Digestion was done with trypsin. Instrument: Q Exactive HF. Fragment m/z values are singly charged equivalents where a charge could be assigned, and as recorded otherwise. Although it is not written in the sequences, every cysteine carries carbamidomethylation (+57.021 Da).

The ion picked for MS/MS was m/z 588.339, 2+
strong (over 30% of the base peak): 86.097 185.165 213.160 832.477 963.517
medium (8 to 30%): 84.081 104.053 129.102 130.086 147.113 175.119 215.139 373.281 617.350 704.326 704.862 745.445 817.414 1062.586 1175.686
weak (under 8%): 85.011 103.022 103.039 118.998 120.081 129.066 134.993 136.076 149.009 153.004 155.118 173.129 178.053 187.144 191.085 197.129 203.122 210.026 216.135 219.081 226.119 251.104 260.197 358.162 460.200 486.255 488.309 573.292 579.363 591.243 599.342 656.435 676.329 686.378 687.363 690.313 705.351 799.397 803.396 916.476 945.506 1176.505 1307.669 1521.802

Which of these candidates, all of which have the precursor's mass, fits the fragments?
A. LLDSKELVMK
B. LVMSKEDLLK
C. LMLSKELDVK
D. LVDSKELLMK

Option B. Counting the matched b and y ions gives 3 for A, 12 for B, 2 for C and 4 for D.

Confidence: almost certain
Labelled peaks: 84.081 = imm(K-NH3), 86.097 = imm(L/I), 104.053 = imm(M), 129.102 = y1-H2O, 130.086 = y1-NH3, 147.113 = y1, 185.165 = a2, 191.085 = int MS-CO, 213.160 = b2, 216.135 = int SK, 219.081 = int MS, 260.197 = y2, 358.162 = int EDL, 373.281 = y3, 460.200 = int SKED, 486.255 = int KEDL, 488.309 = y4, 599.342 = y5-H2O, 617.350 = y5, 745.445 = y6, 803.396 = b7, 832.477 = y7, 916.476 = b8, 945.506 = y8-H2O, 963.517 = y8, 1062.586 = y9